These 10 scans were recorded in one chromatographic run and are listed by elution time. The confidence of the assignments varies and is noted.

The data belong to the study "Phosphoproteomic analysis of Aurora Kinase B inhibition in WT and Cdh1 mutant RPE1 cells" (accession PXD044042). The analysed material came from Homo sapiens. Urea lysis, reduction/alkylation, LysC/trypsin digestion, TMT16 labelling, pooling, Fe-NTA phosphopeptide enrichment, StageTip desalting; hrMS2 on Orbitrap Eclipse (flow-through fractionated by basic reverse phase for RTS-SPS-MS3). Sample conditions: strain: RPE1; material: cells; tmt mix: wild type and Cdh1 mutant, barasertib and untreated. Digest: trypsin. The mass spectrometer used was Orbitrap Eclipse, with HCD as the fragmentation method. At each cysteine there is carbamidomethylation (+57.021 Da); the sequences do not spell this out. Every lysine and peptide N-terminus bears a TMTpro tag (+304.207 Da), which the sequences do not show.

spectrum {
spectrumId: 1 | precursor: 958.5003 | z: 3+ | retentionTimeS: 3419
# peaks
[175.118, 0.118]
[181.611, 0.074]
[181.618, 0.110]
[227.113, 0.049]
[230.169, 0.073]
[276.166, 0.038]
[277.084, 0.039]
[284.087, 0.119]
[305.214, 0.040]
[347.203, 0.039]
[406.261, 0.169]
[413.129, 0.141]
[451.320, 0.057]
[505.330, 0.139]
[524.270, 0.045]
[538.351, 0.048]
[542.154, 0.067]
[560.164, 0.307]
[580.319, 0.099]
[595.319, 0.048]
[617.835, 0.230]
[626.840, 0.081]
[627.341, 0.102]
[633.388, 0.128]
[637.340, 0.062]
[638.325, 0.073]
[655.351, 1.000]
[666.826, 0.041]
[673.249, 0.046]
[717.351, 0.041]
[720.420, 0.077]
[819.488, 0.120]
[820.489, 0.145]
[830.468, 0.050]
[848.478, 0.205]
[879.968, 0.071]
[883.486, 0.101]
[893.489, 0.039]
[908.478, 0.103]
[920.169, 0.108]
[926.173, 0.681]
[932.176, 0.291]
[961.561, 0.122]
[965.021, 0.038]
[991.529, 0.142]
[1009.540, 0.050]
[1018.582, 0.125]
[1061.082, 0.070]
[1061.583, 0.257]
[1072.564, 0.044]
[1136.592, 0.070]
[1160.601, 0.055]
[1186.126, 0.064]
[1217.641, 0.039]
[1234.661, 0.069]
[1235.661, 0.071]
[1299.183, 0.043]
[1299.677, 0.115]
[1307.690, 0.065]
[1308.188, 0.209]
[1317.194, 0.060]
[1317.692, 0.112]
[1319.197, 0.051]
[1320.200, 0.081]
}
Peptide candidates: {"TVQSQIGPPLTDSRPLGS[+79.9663]PPNATR": 0.85, "TVQSQIGPPLTDS[+79.9663]RPLGSPPNATR": 0.10}
Mods: phosphorylation on S18
Theoretical neutral mass: 2872.4769 Da
Precursor mass error: +0.8 ppm
Neutral mass: 2872.479 Da
Fragment ions (first sequence): 175.12 = y1, 276.17 = y2, 305.21 = intact tag, 347.20 = y3, 406.26 = b1, 505.33 = b2, 524.27 = internal PPLTD, 617.84 = y12-H3PO4^2, 633.39 = b3, 637.34 = y6-H2O, 638.33 = y6-NH3, 655.35 = y6, 666.83 = y12^2, 720.42 = b4, 820.49 = a5, 830.47 = b5-H2O, 848.48 = b5, 961.56 = b6, 991.53 = y10-H3PO4, 1018.58 = b7, 1061.08 = b18-H3PO4^2, 1234.66 = y12-H3PO4, 1235.66 = y12-H3PO4 13C

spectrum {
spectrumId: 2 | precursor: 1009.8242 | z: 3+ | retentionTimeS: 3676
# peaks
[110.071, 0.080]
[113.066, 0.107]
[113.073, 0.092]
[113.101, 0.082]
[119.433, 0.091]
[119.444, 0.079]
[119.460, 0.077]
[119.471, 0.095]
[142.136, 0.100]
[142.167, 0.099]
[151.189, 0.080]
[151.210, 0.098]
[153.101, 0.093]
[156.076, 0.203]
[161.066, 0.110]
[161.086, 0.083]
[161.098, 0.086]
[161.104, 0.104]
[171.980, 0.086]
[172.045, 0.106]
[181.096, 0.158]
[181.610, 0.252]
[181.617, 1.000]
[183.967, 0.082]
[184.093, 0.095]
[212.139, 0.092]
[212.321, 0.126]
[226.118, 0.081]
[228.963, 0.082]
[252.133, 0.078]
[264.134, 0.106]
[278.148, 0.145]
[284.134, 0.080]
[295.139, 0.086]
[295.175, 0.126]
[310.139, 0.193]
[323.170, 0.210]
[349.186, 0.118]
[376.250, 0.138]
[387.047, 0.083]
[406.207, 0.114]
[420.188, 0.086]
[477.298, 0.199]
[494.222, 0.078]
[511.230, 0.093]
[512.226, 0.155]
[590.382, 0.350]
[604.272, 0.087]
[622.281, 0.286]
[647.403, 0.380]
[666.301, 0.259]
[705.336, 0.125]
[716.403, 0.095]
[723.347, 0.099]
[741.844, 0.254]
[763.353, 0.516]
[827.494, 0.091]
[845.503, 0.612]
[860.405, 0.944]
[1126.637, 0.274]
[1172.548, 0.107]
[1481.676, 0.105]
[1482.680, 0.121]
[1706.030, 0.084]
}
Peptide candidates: {"ATLGPTPTT[+79.9663]PPQPPDPSQPPPGPMQH": 0.65, "ATLGPTPT[+79.9663]TPPQPPDPSQPPPGPMQH": 0.30}
Neutral mass: 3026.451 Da
Fragment ions (first sequence): 110.07 = H immonium, 156.08 = y1, 226.12 = internal PQ, 252.13 = internal PPG, 284.13 = y2, 310.14 = internal PPD, 323.17 = internal PPQ, 349.19 = internal PPPG, 376.25 = b1, 477.30 = b2, 494.22 = internal PPDPS, 511.23 = internal PGPMQ, 512.23 = y4, 590.38 = b3, 622.28 = internal PPDPSQ, 647.40 = b4, 666.30 = y6, 763.35 = y7, 827.49 = b6-H2O, 845.50 = b6, 860.41 = y8, 1126.64 = b9-H3PO4, 1172.55 = y11, 1481.68 = y14, 1482.68 = y14 13C

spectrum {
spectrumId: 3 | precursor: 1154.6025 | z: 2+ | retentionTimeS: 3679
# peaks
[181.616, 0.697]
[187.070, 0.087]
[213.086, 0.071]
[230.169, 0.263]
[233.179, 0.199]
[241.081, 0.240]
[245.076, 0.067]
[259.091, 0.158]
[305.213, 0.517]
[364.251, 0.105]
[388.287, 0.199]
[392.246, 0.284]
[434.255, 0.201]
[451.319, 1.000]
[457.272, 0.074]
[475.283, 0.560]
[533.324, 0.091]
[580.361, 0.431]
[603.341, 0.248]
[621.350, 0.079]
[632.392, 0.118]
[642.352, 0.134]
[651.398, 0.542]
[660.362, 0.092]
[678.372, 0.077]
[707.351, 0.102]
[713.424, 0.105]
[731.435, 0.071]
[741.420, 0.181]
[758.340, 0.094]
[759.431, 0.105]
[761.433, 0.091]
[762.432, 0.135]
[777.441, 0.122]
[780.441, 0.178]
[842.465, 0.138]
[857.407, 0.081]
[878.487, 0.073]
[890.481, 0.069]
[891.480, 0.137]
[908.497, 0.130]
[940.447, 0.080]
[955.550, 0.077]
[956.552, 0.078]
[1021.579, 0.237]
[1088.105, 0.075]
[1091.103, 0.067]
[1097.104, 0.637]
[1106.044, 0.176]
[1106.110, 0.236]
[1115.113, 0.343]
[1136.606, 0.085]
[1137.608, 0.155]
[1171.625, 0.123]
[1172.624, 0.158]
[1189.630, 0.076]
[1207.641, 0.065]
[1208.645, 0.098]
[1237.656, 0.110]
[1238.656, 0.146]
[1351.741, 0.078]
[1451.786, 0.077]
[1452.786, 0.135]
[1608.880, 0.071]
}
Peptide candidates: {"ST[+79.9663]QGVTLTDLQEAEK": 0.98}
Mods: phosphorylation on T2
Theoretical neutral mass: 2307.1856 Da
Precursor mass error: +2.1 ppm
Neutral mass: 2307.190 Da
Fragment ions: 305.21 = intact tag, 364.25 = a1, 392.25 = b1, 451.32 = y1, 475.28 = b2-H3PO4, 580.36 = y2, 603.34 = b3-H3PO4, 651.40 = y3, 660.36 = b4-H3PO4, 758.34 = b4, 759.43 = b5-H3PO4, 762.43 = y4-H2O, 780.44 = y4, 857.41 = b5, 890.48 = y5-H2O, 891.48 = y5-NH3, 908.50 = y5, 940.45 = b6-H2O, 1021.58 = y6, 1136.61 = y7, 1189.63 = b9-H3PO4, 1237.66 = y8, 1238.66 = y8 13C, 1451.79 = y10, 1452.79 = y10 13C

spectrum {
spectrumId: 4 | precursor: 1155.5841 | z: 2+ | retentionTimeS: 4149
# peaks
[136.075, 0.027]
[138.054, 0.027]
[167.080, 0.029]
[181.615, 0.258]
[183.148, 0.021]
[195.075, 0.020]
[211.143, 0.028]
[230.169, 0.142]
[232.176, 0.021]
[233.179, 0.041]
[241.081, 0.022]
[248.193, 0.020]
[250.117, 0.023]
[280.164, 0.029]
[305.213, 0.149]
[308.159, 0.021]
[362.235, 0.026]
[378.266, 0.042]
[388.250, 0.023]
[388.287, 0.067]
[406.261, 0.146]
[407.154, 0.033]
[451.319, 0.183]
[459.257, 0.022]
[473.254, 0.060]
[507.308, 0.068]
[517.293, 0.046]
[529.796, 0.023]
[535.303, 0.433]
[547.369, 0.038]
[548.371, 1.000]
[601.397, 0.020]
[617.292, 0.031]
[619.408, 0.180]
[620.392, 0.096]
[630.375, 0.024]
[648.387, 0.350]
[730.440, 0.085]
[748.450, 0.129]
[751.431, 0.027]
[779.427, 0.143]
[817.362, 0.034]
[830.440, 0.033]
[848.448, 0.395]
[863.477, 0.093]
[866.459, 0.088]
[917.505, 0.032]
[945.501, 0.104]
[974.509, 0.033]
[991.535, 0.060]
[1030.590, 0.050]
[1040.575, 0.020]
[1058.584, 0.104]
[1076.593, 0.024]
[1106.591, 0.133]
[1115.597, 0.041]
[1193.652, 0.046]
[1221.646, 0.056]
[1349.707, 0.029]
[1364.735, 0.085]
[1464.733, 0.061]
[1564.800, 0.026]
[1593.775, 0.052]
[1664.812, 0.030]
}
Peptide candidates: {"TEIMS[+79.9663]PLYQDEAPK": 0.99}
Mods: phosphorylation on S5
Theoretical neutral mass: 2309.1511 Da
Precursor mass error: +1.1 ppm
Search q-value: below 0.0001
Neutral mass: 2309.154 Da
Fragment ions: 136.08 = Y immonium, 183.15 = internal PL-CO, 211.14 = internal PL, 305.21 = intact tag, 378.27 = a1, 406.26 = b1, 407.15 = internal YQD, 451.32 = y1, 507.31 = a2, 517.29 = b2-H2O, 535.30 = b2, 548.37 = y2, 601.40 = y3-H2O, 617.29 = internal PLYQD, 619.41 = y3, 620.39 = a3, 630.38 = b3-H2O, 648.39 = b3, 730.44 = y4-H2O, 748.45 = y4, 751.43 = a4, 779.43 = b4, 848.45 = b5-H3PO4, 863.48 = y5, 945.50 = b6-H3PO4, 974.51 = y6-NH3, 991.54 = y6, 1058.58 = b7-H3PO4, 1106.59 = p-H3PO4^2, 1221.65 = b8-H3PO4, 1349.71 = b9-H3PO4, 1364.74 = y9, 1464.73 = b10-H3PO4, 1564.80 = y11-H3PO4, 1593.78 = b11-H3PO4, 1664.81 = b12-H3PO4

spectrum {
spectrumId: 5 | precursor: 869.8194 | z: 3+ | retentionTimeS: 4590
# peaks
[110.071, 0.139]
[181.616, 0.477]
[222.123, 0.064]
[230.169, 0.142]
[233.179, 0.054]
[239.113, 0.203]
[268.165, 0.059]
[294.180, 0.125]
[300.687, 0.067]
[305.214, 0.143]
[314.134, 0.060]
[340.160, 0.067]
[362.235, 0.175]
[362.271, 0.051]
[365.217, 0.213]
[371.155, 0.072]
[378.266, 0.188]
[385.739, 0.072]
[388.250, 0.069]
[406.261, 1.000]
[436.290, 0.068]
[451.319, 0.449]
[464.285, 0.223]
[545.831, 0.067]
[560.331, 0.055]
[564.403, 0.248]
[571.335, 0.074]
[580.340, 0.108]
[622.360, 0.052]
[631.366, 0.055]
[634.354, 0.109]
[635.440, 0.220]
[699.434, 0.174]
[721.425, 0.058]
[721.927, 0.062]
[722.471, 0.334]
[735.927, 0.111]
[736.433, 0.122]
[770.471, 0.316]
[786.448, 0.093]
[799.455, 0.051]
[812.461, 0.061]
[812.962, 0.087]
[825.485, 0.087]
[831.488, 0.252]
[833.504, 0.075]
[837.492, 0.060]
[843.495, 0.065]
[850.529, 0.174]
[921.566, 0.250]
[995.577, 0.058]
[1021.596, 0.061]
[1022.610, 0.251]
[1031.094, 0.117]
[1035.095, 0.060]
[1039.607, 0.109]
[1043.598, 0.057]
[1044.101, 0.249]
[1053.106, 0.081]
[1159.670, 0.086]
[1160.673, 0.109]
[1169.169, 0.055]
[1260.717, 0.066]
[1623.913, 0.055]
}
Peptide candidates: {"TPPVAVTS[+79.9663]PITHTAQSALK": 0.75, "TPPVAVT[+79.9663]SPITHTAQSALK": 0.20}
Neutral mass: 2606.436 Da
Fragment ions (first sequence): 110.07 = H immonium, 239.11 = internal TH, 268.17 = internal PVA, 294.18 = internal PPV, 305.21 = intact tag, 340.16 = internal THT, 365.22 = internal PPVA, 378.27 = a1, 406.26 = b1, 451.32 = y1, 464.29 = internal PPVAV, 564.40 = y2, 571.34 = y8-H2O^2, 580.34 = y8^2, 635.44 = y3, 699.43 = b4, 722.47 = y4, 735.93 = y11^2, 736.43 = y11^2 13C, 770.47 = b5, 833.50 = y5-NH3, 850.53 = y5, 921.57 = y6, 1022.61 = y7, 1039.61 = b8-H3PO4, 1159.67 = y8, 1160.67 = y8 13C, 1260.72 = y9

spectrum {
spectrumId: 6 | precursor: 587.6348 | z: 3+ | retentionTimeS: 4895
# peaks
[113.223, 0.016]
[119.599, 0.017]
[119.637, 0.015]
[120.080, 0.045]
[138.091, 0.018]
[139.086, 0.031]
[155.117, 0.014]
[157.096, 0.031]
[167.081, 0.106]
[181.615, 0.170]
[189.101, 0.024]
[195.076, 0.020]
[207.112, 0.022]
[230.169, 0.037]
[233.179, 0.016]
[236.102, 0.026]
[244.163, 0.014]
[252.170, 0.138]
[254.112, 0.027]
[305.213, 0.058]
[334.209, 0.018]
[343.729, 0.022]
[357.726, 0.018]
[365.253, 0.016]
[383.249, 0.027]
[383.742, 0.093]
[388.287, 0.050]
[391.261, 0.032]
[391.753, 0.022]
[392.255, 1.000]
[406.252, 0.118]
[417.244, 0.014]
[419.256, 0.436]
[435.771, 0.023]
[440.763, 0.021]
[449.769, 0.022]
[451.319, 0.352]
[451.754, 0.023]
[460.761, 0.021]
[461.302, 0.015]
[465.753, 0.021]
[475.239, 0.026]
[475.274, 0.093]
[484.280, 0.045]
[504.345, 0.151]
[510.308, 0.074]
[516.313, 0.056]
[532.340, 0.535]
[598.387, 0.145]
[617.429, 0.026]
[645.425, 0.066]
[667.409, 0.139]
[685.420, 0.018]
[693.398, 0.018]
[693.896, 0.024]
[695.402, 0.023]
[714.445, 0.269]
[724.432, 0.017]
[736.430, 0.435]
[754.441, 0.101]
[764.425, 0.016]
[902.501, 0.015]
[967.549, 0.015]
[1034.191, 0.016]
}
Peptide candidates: {"NLLS[+79.9663]PSS[+79.9663]FK": 0.75, "NLLS[+79.9663]PS[+79.9663]SFK": 0.20}
Neutral mass: 1759.883 Da
Fragment ions (first sequence): 120.08 = F immonium, 305.21 = intact tag, 334.21 = y3-H3PO4^2, 391.26 = a1, 419.26 = b1, 451.32 = y1, 475.24 = y5^2, 504.35 = a2, 532.34 = b2, 598.39 = y2, 617.43 = a3, 645.43 = b3, 667.41 = y3-H3PO4, 714.45 = b4-H3PO4, 754.44 = y4-H3PO4

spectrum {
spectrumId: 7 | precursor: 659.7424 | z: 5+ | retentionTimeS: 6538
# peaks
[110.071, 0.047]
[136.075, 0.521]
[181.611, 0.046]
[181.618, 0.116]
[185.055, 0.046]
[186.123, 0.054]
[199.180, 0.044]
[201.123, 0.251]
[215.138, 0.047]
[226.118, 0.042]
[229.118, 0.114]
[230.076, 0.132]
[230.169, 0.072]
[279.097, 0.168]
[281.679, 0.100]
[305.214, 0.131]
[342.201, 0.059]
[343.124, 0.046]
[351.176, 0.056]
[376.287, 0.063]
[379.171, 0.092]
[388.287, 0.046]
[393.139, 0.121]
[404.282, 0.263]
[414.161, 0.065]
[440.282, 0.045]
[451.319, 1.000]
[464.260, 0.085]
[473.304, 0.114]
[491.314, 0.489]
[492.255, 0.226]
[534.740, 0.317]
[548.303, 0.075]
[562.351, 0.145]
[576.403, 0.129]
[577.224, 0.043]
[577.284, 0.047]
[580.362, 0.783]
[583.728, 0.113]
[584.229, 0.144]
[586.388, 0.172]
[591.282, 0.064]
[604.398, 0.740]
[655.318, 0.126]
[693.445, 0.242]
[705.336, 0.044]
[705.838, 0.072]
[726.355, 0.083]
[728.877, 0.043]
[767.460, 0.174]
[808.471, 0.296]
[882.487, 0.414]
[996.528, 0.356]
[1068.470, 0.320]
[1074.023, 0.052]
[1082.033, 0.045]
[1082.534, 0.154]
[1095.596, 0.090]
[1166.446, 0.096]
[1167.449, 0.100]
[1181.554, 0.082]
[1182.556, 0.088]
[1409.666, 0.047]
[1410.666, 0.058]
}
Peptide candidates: {"VSIYDNVPGS[+79.9663]HLYASTGDLLDLEK": 0.50, "VSIYDNVPGSHLYAS[+79.9663]TGDLLDLEK": 0.30, "VSIYDNVPGSHLYAST[+79.9663]GDLLDLEK": 0.15}
Neutral mass: 3293.676 Da
Fragment ions (first sequence): 110.07 = H immonium, 136.08 = Y immonium, 201.12 = internal SI, 229.12 = internal DL, 230.08 = internal DN, 279.10 = internal YD, 281.68 = y2-H2O^2, 305.21 = intact tag, 342.20 = internal DLL, 376.29 = a1, 393.14 = internal YDN, 404.28 = b1, 451.32 = y1, 473.30 = b2-H2O, 491.31 = b2, 562.35 = y2-H2O, 576.40 = a3, 580.36 = y2, 586.39 = b3-H2O, 604.40 = b3, 693.45 = y3, 767.46 = b4, 808.47 = y4, 882.49 = b5, 996.53 = b6, 1082.03 = b18-H3PO4^2, 1095.60 = b7

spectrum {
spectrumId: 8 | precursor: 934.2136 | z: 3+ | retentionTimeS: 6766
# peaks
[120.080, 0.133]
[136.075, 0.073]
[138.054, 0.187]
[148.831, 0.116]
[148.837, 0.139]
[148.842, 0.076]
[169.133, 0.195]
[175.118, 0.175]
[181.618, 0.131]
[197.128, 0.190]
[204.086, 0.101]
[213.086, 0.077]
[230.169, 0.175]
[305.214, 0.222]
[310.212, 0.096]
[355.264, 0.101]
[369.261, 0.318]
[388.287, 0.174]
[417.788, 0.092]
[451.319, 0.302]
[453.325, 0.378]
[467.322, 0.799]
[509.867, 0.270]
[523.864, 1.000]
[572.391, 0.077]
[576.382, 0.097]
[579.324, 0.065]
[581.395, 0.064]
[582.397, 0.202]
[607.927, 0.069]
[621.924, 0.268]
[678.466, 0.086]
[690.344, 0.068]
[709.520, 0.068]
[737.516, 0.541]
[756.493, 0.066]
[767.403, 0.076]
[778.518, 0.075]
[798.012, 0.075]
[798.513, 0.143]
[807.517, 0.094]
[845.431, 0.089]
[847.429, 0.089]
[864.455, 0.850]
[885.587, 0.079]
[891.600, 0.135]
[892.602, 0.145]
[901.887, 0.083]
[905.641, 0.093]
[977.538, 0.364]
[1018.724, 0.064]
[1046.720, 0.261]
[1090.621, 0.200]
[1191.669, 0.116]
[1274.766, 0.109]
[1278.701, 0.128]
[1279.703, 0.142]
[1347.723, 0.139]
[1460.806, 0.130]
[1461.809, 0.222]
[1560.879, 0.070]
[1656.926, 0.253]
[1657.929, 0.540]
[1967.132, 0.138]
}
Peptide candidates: {"KPVIPVLS[+79.9663]STILPSTYQIR": 0.95, "KPVIPVLSS[+79.9663]TILPSTYQIR": 0.05}
Mods: phosphorylation on S8
Theoretical neutral mass: 2799.6160 Da
Precursor mass error: +1.0 ppm
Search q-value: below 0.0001
Neutral mass: 2799.619 Da
Fragment ions (first sequence): 136.08 = Y immonium, 169.13 = internal PV-CO, 175.12 = y1, 197.13 = internal PV, 305.21 = intact tag, 310.21 = internal PVI, 369.26 = b1^2, 417.79 = b2^2, 467.32 = b3^2, 523.86 = b4^2, 572.39 = b5^2, 579.32 = y4, 621.92 = b6^2, 678.47 = b7^2, 690.34 = internal PSTYQI, 709.52 = a1, 737.52 = b1, 756.49 = b9-H3PO4^2, 767.40 = y6, 847.43 = y7-NH3, 864.46 = y7, 905.64 = a3, 977.54 = y8, 1018.72 = a4, 1046.72 = b4, 1090.62 = y9, 1191.67 = y10, 1278.70 = y11, 1279.70 = y11 13C, 1347.72 = y12-H3PO4, 1460.81 = y13-H3PO4, 1461.81 = y13-H3PO4 13C, 1656.93 = y15-H3PO4

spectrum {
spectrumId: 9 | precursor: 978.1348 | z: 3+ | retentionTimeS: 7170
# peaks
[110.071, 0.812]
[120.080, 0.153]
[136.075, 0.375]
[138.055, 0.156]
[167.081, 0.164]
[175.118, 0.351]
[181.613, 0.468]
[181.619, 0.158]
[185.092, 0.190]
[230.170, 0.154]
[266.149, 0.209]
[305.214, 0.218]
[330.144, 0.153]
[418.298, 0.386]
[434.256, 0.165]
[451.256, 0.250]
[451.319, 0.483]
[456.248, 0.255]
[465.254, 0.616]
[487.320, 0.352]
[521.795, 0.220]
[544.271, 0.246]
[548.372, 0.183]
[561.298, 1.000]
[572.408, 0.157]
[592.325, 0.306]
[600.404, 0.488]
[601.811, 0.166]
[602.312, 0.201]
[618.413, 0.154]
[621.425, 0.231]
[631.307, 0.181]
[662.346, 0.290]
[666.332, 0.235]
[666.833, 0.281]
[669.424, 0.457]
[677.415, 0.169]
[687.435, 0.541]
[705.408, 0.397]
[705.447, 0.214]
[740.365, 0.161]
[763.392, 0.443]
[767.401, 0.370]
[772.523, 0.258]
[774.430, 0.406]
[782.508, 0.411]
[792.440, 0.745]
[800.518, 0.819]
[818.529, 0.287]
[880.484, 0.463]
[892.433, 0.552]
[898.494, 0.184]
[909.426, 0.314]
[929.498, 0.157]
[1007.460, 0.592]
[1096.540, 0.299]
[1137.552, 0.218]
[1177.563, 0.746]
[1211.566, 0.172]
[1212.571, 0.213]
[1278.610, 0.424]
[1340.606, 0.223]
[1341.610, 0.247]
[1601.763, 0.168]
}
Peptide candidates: {"LS[+79.9663]ISLPSYES[+79.9663]LTGLDETTPTSTR": 0.35, "LS[+79.9663]ISLPS[+79.9663]YESLTGLDETTPTSTR": 0.35, "LS[+79.9663]ISLPSY[+79.9663]ESLTGLDETTPTSTR": 0.20}
Neutral mass: 2931.383 Da
Fragment ions (first sequence): 136.08 = Y immonium, 167.08 = internal PS-H2O, 175.12 = y1, 185.09 = internal PS, 305.21 = intact tag, 418.30 = b1, 487.32 = b2-H3PO4, 544.27 = y5-NH3, 561.30 = y5, 600.40 = b3-H3PO4, 662.35 = y6, 687.44 = b4-H3PO4, 763.39 = y7, 767.40 = b4-H2O, 800.52 = b5-H3PO4, 880.48 = b5-H2O, 892.43 = y8, 898.49 = b5, 1007.46 = y9, 1177.56 = y11, 1278.61 = y12
Likely also present: ETGLSHLCEFIEDCEFTVLATR (3+), giving 592.33 = b3, 705.41 = b4, 792.44 = b5, 929.50 = b6, 1096.54 = y9, 1211.57 = y10, 1340.61 = y11

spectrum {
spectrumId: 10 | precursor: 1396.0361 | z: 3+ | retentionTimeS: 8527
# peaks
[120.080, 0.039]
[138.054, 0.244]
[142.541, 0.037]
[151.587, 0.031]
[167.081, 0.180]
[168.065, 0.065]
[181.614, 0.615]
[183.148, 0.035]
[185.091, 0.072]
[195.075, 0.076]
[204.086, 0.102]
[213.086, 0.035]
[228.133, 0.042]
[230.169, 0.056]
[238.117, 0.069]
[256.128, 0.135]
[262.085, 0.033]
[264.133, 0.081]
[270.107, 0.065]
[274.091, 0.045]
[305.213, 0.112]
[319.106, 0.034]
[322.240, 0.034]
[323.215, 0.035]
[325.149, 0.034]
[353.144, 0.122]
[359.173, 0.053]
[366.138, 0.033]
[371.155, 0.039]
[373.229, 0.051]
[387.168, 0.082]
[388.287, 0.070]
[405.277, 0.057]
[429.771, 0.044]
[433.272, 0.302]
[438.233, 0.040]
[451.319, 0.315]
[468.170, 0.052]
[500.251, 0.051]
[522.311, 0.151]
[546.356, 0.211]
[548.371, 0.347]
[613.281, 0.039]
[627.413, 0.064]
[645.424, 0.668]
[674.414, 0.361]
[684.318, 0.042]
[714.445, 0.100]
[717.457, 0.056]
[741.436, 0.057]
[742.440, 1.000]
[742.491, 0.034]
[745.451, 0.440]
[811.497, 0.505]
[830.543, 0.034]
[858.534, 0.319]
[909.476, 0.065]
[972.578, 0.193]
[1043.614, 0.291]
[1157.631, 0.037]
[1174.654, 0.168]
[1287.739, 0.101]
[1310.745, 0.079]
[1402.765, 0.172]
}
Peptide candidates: {"QLQAINAMIDPDGTLEALNNM[+15.9949]GFPSAMLPS[+79.9663]PPK": 0.90, "QLQAINAMIDPDGTLEALNNMGFPSAM[+15.9949]LPS[+79.9663]PPK": 0.10}
Mods: oxidation on M21 and phosphorylation on S30
Theoretical neutral mass: 4185.0847 Da
Precursor mass error: +0.4 ppm
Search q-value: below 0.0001
Neutral mass: 4185.086 Da
Fragment ions (first sequence): 120.08 = F immonium, 167.08 = internal PS-H2O, 185.09 = internal PS, 213.09 = internal DP, 228.13 = internal IN, 238.12 = internal PSA-H2O, 256.13 = internal PSA, 262.09 = internal NM[+15.9949], 270.11 = internal PDG, 305.21 = intact tag, 319.11 = internal NM[+15.9949]G, 323.22 = y3^2, 371.16 = internal PDGT, 387.17 = internal PSAM, 405.28 = a1, 433.27 = b1, 451.32 = y1, 500.25 = internal PSAML, 546.36 = b2, 548.37 = y2, 613.28 = internal PDGTLE, 627.41 = y3-H2O, 645.42 = y3, 674.41 = b3, 714.45 = y4-H3PO4, 717.46 = a4, 745.45 = b4, 811.50 = y5-H3PO4, 830.54 = a5, 858.53 = b5, 909.48 = y5, 972.58 = b6, 1043.61 = b7, 1157.63 = b8-NH3, 1174.65 = b8, 1287.74 = b9, 1310.75 = y10-H3PO4, 1402.77 = b10